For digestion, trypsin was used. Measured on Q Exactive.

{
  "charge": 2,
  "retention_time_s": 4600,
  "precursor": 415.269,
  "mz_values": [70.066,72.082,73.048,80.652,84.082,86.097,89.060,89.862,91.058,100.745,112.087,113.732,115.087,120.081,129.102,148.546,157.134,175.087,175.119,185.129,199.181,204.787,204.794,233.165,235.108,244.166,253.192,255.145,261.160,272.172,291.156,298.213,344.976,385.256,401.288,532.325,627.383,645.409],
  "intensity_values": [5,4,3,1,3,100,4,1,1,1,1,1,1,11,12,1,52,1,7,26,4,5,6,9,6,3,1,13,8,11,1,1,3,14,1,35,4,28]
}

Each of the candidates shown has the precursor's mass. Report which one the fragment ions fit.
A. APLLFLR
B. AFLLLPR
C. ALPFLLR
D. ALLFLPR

Result: D, ALLFLPR. b and y ion matches: 1 for A, 3 for B, 4 for C and 7 for D.

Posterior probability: 95%
Peak annotations: 175.119 y1 | 272.172 y2 | 385.256 y3 | 532.325 y4 | 645.409 y5 | 185.129 b2 | 298.213 b3 | 255.145 y2-17 | 157.134 a2 | 233.165 LF-28 internal | 261.160 LF internal | 70.066 imm. P | 86.097 imm. L/I | 112.087 imm. R-17 | 120.081 imm. F